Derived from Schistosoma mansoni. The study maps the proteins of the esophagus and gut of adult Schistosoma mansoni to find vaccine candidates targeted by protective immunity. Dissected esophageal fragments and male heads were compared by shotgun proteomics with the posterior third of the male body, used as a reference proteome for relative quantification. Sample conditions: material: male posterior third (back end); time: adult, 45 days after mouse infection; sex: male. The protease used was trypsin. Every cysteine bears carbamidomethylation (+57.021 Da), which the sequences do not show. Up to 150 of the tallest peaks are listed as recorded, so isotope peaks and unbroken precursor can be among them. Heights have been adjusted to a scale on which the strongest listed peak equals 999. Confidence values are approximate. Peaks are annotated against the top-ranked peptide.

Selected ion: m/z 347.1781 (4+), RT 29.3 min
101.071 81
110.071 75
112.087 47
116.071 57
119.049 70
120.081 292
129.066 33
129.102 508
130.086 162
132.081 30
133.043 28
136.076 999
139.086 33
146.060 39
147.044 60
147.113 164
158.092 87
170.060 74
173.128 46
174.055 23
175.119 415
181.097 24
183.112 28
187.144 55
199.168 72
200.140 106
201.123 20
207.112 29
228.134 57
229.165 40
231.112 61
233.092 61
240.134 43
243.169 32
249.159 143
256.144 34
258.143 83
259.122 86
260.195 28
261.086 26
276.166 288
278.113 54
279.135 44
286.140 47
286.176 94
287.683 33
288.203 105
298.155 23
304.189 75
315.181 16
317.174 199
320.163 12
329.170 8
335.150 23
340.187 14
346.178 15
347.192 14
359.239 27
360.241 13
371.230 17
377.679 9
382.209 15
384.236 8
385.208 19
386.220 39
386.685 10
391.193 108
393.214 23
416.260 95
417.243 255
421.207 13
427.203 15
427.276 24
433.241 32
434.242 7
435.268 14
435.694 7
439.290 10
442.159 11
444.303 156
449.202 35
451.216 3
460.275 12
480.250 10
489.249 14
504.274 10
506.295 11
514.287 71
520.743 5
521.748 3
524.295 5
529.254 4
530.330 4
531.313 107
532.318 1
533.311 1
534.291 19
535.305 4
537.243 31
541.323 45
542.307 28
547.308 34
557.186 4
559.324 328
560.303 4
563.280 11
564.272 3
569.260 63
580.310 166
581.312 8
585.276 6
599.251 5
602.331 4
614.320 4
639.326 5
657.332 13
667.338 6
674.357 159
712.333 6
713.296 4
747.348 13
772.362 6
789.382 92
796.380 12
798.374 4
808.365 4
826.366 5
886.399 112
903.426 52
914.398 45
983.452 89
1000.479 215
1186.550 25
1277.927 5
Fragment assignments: y_1+ +R (175.119); y_2+ +I (288.203); y_3+ +R (444.303); y_4+ +D (559.324); y_5+ +D (674.357); y_6+ +D (789.382); y_7+ +N (903.426); y_8+ +P (1000.479); y_9+ +W (1186.550); b_2+ +AK (200.140); b_3+ +W (386.220); b_6+ +PND (712.333); y_1-NH3+ (158.092); y_3-NH3+ (427.276); y_4-H2O+ (541.323); y_4-NH3+ (542.307); y_5-NH3+ (657.332); y_5-NH3++ (329.170); y_6-NH3+ (772.362); y_6-NH3++ (386.685); y_7-NH3+ (886.399); y_8-NH3+ (983.452); y_9-NH3++ (585.276); b_2-NH3+ (183.112); PNDD internal (442.159); PNDDD internal (557.186); immonium R-NH3 (112.087)
Top hit: AKWPNDDDRIR, high
Mods: none
Precursor error: -1.1 ppm
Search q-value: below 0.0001
From protein: Alpha-1,4 glucan phosphorylase (A0A3Q0KNL7)
Taxon: Schistosoma mansoni
Observed mass: 1384.683 Da